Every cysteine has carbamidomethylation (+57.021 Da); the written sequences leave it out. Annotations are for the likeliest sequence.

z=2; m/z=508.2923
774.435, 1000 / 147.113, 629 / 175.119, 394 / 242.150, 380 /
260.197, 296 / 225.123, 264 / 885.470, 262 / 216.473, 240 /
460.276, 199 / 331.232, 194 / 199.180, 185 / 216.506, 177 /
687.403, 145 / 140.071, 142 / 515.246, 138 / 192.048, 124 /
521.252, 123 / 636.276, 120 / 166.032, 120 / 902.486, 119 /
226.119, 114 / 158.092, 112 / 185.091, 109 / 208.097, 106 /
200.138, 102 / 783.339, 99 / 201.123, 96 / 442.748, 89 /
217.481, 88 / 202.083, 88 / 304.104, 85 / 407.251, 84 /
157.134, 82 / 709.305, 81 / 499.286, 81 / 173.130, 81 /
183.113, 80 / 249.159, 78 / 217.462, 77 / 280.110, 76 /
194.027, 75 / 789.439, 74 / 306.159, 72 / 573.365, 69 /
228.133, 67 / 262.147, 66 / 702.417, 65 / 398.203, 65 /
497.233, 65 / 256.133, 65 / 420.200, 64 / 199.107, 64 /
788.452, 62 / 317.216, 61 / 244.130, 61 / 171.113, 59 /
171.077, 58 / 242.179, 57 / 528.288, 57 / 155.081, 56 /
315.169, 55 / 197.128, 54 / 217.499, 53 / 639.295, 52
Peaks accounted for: 147.113 = y1 +K, 260.197 = y2 +L, 331.232 = y3 +A, 460.276 = y4 +E, 573.365 = y5 +I, 687.403 = y6 +N, 774.435 = y7 +S, 902.486 = y8 +Q, 242.150 = b2 +LQ, 885.470 = y8-NH3, 442.748 = y8-H2O^2, 225.123 = b2-NH3, 499.286 = precursor-H2O^2, 200.138 = internal-NI-CO, 202.083 = internal-SN, 228.133 = internal-NI
Hits: {"LQSNIEALK": "confident"}
Modified residues: none
Elemental formula: C44H78N12O15
Explained intensity: 47%
Backbone bonds with an ion: 8 of 8
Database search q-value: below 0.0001
Source protein: Myoferlin (MYOF, F1N3I4)
Protein positions: 666-674
Order taken from the database: none

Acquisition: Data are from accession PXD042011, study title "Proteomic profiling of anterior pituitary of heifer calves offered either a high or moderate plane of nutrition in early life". Organism of origin: Bos taurus. Frozen pituitary tissue was bead-homogenised and the protein extracted, then digested with the PreOmics iST kit. Label-free LC-MS/MS used an M-Class UPLC coupled to a Q Exactive HF-X in random order. Proteins were quantified with MaxQuant. Proteins were cut into peptides with trypsin. The experiment used HCD for fragmentation.